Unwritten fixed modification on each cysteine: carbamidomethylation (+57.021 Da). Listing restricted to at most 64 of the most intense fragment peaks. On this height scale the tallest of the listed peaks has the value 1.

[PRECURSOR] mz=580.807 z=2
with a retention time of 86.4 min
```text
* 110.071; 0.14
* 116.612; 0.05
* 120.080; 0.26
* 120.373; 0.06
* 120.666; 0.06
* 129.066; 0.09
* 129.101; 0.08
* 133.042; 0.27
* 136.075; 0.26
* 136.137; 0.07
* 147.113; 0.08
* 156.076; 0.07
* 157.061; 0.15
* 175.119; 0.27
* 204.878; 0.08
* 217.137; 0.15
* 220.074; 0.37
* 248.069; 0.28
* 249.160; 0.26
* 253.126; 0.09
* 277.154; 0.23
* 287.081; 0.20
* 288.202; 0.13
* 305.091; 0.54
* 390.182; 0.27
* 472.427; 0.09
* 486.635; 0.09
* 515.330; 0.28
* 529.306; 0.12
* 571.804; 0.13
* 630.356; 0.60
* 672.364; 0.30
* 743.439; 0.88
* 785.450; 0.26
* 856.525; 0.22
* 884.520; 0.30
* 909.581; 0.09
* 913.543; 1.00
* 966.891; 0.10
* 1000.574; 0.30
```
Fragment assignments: {"175.119": "y1 +R", "288.202": "y2 +I", "515.330": "y4 +NL", "630.356": "y5 +D", "743.439": "y6 +I", "856.525": "y7 +L", "913.543": "y8 +G", "1000.574": "y9 +S", "248.069": "b2 +CS", "305.091": "b3 +G", "287.081": "b3-H2O", "133.042": "a1", "220.074": "a2", "571.804": "p-H2O++"}
Candidate peptides: {"CSGLIDNLIR": 0.99}
Mods: only the fixed ones
Molecular formula: C48H85N15O16S
Theoretical neutral mass: 1159.6019 Da
Share of listed intensity explained: 59%
Cleavages seen: 8 of 9
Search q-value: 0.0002
Peptide ends: one end was not made by the enzyme
Order taken from the database: N7-L8

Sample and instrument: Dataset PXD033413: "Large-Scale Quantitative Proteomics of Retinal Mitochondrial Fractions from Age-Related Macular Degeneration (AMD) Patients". Organism of origin: Homo sapiens. Sample conditions: material: retinal pigment epithelium, organelle-enriched fraction; clinical group: early AMD (Minnesota Grading System stage 2). Proteolytic enzyme: trypsin. Tandem mass spectra were obtained on Orbitrap Fusion Lumos.